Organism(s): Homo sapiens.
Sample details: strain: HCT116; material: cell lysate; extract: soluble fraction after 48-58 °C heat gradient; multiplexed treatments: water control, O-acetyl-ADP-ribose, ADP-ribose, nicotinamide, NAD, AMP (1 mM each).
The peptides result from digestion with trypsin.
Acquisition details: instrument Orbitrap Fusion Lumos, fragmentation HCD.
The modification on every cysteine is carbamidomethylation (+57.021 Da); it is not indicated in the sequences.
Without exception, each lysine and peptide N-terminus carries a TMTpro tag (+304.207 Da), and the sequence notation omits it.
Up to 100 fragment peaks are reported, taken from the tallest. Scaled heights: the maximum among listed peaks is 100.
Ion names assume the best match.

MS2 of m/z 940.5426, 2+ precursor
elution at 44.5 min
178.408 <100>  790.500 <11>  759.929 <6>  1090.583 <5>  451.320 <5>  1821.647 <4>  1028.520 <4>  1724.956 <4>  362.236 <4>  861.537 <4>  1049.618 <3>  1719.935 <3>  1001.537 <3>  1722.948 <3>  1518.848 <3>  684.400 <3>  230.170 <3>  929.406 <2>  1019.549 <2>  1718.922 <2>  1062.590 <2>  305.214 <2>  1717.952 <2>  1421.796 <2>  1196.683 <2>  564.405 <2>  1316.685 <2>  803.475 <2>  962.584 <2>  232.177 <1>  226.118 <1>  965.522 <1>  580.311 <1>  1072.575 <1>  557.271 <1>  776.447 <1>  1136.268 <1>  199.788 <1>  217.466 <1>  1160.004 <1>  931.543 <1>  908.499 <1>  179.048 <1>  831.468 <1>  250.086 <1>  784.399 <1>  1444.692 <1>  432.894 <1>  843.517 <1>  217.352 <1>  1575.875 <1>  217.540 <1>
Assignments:
451.32,y1
564.41,y2
790.50,y4
861.54,y5
962.58,y6
1049.62,y7
1196.68,y8
1421.80,y10
1518.85,y11
759.93,y11^2
362.24,b1
684.40,b4
831.47,b5
1019.55,b7
1090.58,b8
1316.69,b10
1001.54,b7-H2O
1072.58,b8-H2O
803.48,a5
1062.59,a8
931.54,precursor-H2O^2
557.27,int. PPQFS
305.21,cleaved tag
Assignment: GPPQFSTAPEIK
Confidence: 0.99
Molecular formula: C74[13C]14H140N16[15N]4O24
Error: +0.3 ppm
Matched intensity: 31%
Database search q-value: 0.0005
Source protein: CCR4-NOT transcription complex subunit 3 (CNOT3, O75175)